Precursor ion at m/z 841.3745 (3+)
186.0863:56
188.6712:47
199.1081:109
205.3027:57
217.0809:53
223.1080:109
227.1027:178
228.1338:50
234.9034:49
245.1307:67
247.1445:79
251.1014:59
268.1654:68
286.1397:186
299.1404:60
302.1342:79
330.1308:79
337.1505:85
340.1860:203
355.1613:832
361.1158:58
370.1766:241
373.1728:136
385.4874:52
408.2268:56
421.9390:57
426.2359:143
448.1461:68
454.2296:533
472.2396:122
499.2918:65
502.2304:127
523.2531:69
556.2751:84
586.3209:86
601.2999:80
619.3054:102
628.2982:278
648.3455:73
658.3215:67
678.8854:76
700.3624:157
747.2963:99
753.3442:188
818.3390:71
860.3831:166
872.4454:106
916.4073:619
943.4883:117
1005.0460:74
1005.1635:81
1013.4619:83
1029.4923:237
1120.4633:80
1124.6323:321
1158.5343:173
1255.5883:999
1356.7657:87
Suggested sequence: GNEM(+15.99)AEVLMEFPELYTEMSGTK
Est. probability: 90%
Not ruled out: none close
Elemental formula: C108H168N24O39S3 | Calculated mass: 2521.1063 Da | Error: -1.8 ppm | Intensity explained: 36% | Bonds covered: 10 of 21 | Protein's organism: Saccharomyces cerevisiae | Measured neutral mass: 2521.102 Da | Order not shown by the fragments: G1-M4, A5-V7, M9-E10, T16-E17, M18-K22
Peak assignments: int PEL at 340.19 | b4 at 448.15 | y5 at 523.25 | y11++ at 628.30 | b7 at 747.30 | y7 at 753.34 | b8 at 860.38 | y8 at 916.41 | y9 at 1029.49 | b10 at 1120.46 | y10 at 1158.53 | y11 at 1255.59

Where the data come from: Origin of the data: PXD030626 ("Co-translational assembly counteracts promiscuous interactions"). Species sampled: Saccharomyces cerevisiae. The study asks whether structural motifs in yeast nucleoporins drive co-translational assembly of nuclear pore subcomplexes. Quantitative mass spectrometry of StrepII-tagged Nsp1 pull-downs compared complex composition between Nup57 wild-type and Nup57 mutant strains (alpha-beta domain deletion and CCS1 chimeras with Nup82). Strep-Tactin affinity pull-down eluates reduced (TCEP), alkylated (IAA), S-trap tryptic digestion, OASIS desalting; nano-LC C18 (50 cm) 90 min gradient, data-dependent HCD on Orbitrap Fusion Lumos. Sample conditions: material: affinity pull-down eluate. The proteins were cleaved with trypsin. Which instrument? Orbitrap Fusion Lumos. Fragment m/z values are singly charged equivalents where a charge could be assigned, and as recorded otherwise.